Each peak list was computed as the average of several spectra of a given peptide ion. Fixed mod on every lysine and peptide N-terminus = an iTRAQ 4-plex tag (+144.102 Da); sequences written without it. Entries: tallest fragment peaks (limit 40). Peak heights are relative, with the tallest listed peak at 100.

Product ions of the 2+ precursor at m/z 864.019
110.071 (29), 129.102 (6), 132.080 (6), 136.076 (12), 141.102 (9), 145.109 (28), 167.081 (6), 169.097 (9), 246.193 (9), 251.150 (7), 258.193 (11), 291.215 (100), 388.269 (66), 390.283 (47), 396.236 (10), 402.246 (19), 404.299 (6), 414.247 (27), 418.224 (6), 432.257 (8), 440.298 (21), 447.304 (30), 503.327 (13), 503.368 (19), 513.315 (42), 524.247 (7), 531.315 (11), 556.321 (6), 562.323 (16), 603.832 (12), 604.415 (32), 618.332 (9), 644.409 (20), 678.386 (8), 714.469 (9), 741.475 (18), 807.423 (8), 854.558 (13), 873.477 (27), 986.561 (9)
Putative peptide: LSSVLNDIHTIVK (very high, 99%)
Elemental formula: C72[13C]6H135N19[15N]2O22 | Calculated mass: 1726.0233 Da
Assigned peaks:
y1	291.22
y2	390.28
y3	503.37
y4	604.42
y5	741.48
y6	854.56
b1	258.19
b3	432.26
b5	644.41
b7	873.48
b8	986.56
b3-H2O	414.25
b4-H2O	513.32
b10-H2O^2	603.83
int IH	251.15
imm(H)	110.07
intact tag	145.11

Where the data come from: Sample species: Plasmodium falciparum. Precursor fragmentation: HCD.